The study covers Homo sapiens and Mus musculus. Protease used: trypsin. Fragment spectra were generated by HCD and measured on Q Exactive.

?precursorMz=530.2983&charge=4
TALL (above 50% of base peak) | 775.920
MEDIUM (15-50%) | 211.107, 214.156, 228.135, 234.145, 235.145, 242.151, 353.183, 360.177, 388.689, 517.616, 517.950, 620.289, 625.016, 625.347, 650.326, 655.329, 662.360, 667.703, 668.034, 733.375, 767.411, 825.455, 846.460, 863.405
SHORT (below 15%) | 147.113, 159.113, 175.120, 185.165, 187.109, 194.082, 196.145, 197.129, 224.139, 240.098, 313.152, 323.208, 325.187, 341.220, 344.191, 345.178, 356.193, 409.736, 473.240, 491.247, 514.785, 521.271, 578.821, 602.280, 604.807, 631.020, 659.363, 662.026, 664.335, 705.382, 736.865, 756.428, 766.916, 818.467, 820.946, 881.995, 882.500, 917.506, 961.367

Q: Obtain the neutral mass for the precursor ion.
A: The calculation (m/z − 1.00728) × 4 returns 2117.164 Da.

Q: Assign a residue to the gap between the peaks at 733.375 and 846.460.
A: The gap amounts to 113.085; the matching residue is leucine or isoleucine (L/I) at residue mass 113.084.

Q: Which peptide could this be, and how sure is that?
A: VQQLVPKRDHALLEEQSK
Probability: 0.99
Competing matches: none in contention

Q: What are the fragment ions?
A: y13 2+ at 775.92; y6 at 733.38; b2 at 228.14; y5 at 620.29; y14 2+ at 825.46; y2 at 234.15; y13 3+ 13C at 517.95; y13-NH3 2+ at 767.41; y13 3+ at 517.62; y7 at 846.46; b2-NH3 at 211.11; y4 at 491.25; y15 2+ 13C at 882.50; y1 at 147.11; internal PKRDHA at 705.38; y4-H2O at 473.24; b3 at 356.19; y5-H2O at 602.28; y13-H2O 2+ at 766.92; y3-H2O at 344.19; internal QLV at 341.22; y16 3+ at 631.02; y3-NH3 at 345.18; y15 2+ at 882.00

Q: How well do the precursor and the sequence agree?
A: The computed m/z is 530.2971; the error is therefore +2.3 ppm.